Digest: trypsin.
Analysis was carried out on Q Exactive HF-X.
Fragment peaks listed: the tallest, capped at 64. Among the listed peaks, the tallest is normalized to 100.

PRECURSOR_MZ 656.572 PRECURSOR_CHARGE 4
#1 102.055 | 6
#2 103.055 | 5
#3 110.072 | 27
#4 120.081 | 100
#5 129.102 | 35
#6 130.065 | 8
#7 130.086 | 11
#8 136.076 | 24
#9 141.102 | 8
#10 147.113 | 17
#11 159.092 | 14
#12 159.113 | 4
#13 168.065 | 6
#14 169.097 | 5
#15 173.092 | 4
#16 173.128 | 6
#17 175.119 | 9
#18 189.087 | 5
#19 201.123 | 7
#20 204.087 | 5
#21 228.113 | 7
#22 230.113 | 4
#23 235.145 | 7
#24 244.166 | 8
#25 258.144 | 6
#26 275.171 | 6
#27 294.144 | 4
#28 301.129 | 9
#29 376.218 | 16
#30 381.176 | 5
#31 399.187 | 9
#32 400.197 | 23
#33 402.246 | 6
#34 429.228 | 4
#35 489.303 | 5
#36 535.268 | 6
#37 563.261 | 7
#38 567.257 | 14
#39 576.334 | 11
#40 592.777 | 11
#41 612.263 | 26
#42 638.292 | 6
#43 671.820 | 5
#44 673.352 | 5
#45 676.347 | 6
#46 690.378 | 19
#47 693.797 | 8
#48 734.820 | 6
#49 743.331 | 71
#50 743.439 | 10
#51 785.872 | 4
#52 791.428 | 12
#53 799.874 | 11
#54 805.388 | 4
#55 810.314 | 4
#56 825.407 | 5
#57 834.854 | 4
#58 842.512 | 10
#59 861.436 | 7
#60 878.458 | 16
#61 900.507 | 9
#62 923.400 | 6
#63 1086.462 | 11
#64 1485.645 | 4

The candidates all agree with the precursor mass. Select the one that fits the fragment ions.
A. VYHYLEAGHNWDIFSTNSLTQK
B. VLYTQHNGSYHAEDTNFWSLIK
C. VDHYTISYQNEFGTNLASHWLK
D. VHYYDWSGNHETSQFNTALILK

Candidate A.

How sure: almost certain
Labelled peaks:
immonium F 120.081
b12^2 743.331
y1-H2O 129.102
immonium H 110.072
immonium Y 136.076
b3 400.197
y6 690.378
y1 147.113
y8 878.458
y3 376.218
immonium W 159.092
y7 791.428
y5 576.334
b10^2 592.777
b13^2 799.874
y1-NH3 130.086
int(YH) 301.129
a2 235.145
y8-NH3 861.436
b4 563.261
int(SL) 201.123
y2-NH3 258.144
immonium E 102.055
y2 275.171
a4 535.268
int(SL-CO) 173.128
b12-NH3^2 734.820
b5 676.347
y6-NH3 673.352
y4 489.303
int(ST) 189.087
b12 1485.645
int(TQ) 230.113
b6 805.388